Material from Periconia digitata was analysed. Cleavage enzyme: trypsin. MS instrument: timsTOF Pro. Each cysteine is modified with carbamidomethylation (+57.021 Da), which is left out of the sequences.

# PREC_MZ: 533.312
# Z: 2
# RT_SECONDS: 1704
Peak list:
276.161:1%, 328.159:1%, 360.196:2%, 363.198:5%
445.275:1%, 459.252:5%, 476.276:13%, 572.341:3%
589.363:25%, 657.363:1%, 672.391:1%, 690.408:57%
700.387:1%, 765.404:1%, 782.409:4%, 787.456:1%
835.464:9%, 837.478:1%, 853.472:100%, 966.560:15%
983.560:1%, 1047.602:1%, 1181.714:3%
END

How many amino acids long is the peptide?
9 residues long.

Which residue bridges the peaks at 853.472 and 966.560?
A residue mass of 113.084, that of leucine or isoleucine (L/I), matches the observed gap of 113.088.

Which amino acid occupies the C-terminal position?
R = arginine.

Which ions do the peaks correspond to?
m/z 276.161: y2
m/z 363.198: y3
m/z 476.276: y4
m/z 589.363: y5
m/z 690.408: y6
m/z 853.472: y7
m/z 966.560: y8
m/z 672.391: y6-H2O
m/z 835.464: y7-H2O
m/z 459.252: b4-H2O
m/z 572.341: b5-H2O

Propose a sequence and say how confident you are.
VLYTLISTR
Conf.: 0.99

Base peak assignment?
The signal at m/z 853.472 is annotated y7: the last 7 residues (YTLISTR), charge 1+.

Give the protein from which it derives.
TATA-binding protein interacting (TIP20) domain-containing protein (PDIGIT_LOCUS14355, A0A9W4UUV6), residues 414 to 422.